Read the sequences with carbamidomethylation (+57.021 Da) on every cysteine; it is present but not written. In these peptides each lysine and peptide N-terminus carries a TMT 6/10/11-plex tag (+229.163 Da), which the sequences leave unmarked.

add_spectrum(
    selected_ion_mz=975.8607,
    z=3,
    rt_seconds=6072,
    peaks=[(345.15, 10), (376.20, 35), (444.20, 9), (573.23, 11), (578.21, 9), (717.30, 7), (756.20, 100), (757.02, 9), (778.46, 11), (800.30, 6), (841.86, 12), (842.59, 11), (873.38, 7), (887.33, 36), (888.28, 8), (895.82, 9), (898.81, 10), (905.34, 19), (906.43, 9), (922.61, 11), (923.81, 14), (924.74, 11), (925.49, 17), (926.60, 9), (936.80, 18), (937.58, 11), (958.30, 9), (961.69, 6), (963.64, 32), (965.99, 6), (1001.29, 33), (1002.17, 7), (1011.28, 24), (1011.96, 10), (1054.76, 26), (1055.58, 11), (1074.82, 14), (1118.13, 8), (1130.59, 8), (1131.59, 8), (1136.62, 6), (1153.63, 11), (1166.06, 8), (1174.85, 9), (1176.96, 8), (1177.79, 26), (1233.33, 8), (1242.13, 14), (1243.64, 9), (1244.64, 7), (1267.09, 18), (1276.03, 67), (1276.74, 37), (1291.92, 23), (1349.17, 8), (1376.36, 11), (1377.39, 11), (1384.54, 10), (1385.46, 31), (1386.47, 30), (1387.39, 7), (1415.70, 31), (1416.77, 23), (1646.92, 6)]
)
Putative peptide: DVEGSTSPQIGDKVEFSISDK (99%)
Modifications: only the fixed ones
Bond coverage: 16 of 20
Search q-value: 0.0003
Protein match: Cold shock domain-containing protein E1 (CSDE1, O75534)
Measured neutral mass: 2924.560 Da
Order not shown by the fragments: G4-S5, P8-Q9, G11-D12, S19-D20
Fragment matches: y1+ 376.20 | y3+ 578.21 | y5+ 778.46 | y6+ 925.49 | y8+ 1153.63 | y9++ 756.20 | y11++ 841.86 | y12++ 898.81 | y14++ 1011.28 | y15++ 1054.76 | y18++ 1176.96 | y19++ 1242.13 | b1+ 345.15 | b2+ 444.20 | b3+ 573.23 | b5+ 717.30 | b7+ 905.34 | b9+ 1130.59 | b10+ 1243.64 | b12+ 1415.70 | b14++ 936.80 | b15++ 1001.29 | b16++ 1074.82 | b17++ 1118.13 | b18++ 1174.85 | b20++ 1276.03 | y8-NH3+ 1136.62 | b6-H2O+ 800.30 | b13++ or b7-H2O+ 887.33 | b20-NH3++ or b20-H2O++ 1267.09 | b7+ M+1 906.43 | y6+ M+1 926.60 | b10+ M+1 1244.64 | b12+ M+1 1416.77

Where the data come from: Species: Homo sapiens. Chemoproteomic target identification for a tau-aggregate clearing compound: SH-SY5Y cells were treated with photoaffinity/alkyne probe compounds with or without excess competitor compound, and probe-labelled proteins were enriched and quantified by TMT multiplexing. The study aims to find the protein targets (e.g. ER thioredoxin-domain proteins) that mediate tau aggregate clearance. The sample: strain: SH-SY5Y; material: cell lysate; extract: streptavidin enrichment of probe-labelled proteins. Protease: trypsin. Spectra were recorded on Orbitrap Fusion Lumos using CID fragmentation. The fragment scans are low resolution (about ±0.5 m/z).